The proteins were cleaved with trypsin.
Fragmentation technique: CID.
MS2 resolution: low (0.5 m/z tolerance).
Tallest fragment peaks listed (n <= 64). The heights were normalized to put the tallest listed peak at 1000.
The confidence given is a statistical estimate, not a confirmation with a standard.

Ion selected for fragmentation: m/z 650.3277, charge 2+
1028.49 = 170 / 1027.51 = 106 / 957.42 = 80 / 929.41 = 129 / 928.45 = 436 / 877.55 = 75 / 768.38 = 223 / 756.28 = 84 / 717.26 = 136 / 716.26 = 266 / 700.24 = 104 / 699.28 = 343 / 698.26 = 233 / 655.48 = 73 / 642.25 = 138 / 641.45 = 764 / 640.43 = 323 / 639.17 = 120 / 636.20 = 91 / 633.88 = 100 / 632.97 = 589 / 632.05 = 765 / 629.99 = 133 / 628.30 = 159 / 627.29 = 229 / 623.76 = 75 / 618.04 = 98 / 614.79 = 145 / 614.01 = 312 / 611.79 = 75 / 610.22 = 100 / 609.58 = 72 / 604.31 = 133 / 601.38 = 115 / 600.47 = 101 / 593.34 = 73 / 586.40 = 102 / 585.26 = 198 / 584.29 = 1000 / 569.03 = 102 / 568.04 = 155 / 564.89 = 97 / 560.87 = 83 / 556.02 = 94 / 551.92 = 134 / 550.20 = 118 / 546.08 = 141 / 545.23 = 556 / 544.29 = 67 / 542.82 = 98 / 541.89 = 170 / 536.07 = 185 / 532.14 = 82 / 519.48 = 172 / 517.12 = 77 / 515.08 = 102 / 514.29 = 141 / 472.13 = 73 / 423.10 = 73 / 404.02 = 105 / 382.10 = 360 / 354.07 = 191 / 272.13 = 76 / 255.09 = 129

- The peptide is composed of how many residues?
  Residues: 12.

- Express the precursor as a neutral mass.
  1298.641 Da = 2 × (m/z − 1.00728).

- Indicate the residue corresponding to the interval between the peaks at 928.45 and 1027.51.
  The separation is 99.06, consistent with valine (V) at residue mass 99.07.

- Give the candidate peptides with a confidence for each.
  NGTVC[+57.0215]LAPTNPR 0.99

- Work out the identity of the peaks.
  584.29 -> y5, 641.45 -> precursor-H2O^2, 928.45 -> y8, 699.28 -> b7-NH3, 716.26 -> b7, 698.26 -> b7-H2O, 627.29 -> b6-H2O, 768.38 -> y7, 585.26 -> y5 isotope, 354.07 -> b4-H2O, 1028.49 -> b10, 514.29 -> b5-H2O or y9^2, 717.26 -> b7 isotope, 929.41 -> y8 isotope, 255.09 -> b3-H2O or y2-NH3, 1027.51 -> y9, 700.24 -> b7-NH3 isotope, 564.89 -> y10^2, 532.14 -> b5, 272.13 -> y2, 593.34 -> y11^2, 655.48 -> y6

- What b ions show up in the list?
  b5, b7 and b10.

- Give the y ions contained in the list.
  y2, y5, y6, y7, y8, y9, y10 and y11.